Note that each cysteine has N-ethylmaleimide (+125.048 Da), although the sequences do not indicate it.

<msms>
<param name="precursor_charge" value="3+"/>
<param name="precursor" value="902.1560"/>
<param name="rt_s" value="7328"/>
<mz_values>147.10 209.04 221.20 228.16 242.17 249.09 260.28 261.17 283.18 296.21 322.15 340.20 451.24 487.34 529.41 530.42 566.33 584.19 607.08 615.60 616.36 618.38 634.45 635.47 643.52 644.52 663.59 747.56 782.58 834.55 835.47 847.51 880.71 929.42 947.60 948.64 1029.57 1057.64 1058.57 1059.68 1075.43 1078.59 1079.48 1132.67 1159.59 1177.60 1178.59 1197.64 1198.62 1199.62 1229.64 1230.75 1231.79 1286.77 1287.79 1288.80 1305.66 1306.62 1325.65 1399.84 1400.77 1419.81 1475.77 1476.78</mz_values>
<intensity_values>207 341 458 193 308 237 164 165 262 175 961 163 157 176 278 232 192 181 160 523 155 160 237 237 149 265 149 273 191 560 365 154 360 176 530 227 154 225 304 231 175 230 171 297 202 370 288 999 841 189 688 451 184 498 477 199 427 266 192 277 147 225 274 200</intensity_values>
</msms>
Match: TFPTHPYFSVQLGPGQLSLFNLLK
Estimated probability: 99%
Chemical formula: C130H194N30O33 | Calculated mass: 2703.4425 Da | Error: +1.4 ppm | Share of listed intensity explained: 53% | Cleavages seen: 15 of 23 | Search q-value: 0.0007 | Order not fixed by the main ion series: T1-F2, P3-H5, P6-S9, G15-Q16, N21-L22
Ions assigned: {"y1": 147.10, "a2": 221.20, "y2-H2O": 242.17, "b2": 249.09, "y2": 260.28, "y4": 487.34, "b5-H2O": 566.33, "b5": 584.19, "y11(2+)": 615.60, "y5": 634.45, "y6": 747.56, "y7": 834.55, "y7+i": 835.47, "y8": 947.60, "y8+i": 948.64, "y9-H2O": 1057.64, "b9": 1078.59, "b9+i": 1079.48, "y10": 1132.67, "b10-H2O": 1159.59, "b10": 1177.60, "b10+i": 1178.59, "y11": 1229.64, "y11+i": 1230.75, "y12": 1286.77, "y12+i": 1287.79, "b11": 1305.66, "b11+i": 1306.62, "y13": 1399.84, "b13": 1475.77, "b13+i": 1476.78}

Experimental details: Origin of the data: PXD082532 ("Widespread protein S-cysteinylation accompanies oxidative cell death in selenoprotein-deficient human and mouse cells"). The study's record names Homo sapiens and Mus musculus. The sample: extract: in-gel tryptic digest. The enzyme used for digestion was trypsin. Instrument used: Orbitrap Fusion Lumos. Fragmentation used: HCD. Expect fragment mass errors of up to 0.5 m/z.